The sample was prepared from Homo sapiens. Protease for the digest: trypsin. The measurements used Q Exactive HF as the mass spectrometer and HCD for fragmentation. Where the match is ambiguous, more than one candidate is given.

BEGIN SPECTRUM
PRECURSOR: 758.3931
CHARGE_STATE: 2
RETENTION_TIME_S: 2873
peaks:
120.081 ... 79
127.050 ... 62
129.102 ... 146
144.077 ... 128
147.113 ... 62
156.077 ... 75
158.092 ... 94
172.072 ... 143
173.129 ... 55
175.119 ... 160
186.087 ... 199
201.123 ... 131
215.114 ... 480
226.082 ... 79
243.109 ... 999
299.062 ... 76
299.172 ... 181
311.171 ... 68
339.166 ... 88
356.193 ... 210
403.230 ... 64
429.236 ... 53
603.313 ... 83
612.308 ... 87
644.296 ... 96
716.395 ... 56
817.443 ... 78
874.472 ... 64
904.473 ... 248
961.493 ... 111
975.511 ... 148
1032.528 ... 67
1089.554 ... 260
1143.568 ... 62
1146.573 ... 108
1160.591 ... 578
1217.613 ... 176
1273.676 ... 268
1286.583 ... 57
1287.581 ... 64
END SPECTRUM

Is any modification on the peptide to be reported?
Affirmative: carbamidomethylation on the N-terminus.

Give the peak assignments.
144.077 is a1, 158.092 is y1-NH3, 172.072 is b1, 175.119 is y1, 186.087 is internal AN, 215.114 is a2, 226.082 is b2-NH3, 243.109 is b2, 299.172 is internal IAN, 339.166 is b3-NH3, 356.193 is b3, 403.230 is y3, 603.313 is y5, 612.308 is b6, 716.395 is y6, 817.443 is y7, 904.473 is y8, 975.511 is y9, 1089.554 is y10, 1143.568 is y11-NH3, 1160.591 is y11, 1273.676 is y12

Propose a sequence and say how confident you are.
- (+57.02)-NAIANASTLAEVER - strong

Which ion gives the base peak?
The ion observed at m/z 243.109 is b2. It represents the first 2 residues (NA), charge 1+.

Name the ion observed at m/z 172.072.
It is b1 at m/z 172.072: the first residue (N), charge 1+.

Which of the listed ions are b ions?
b1, b2, b3 and b6.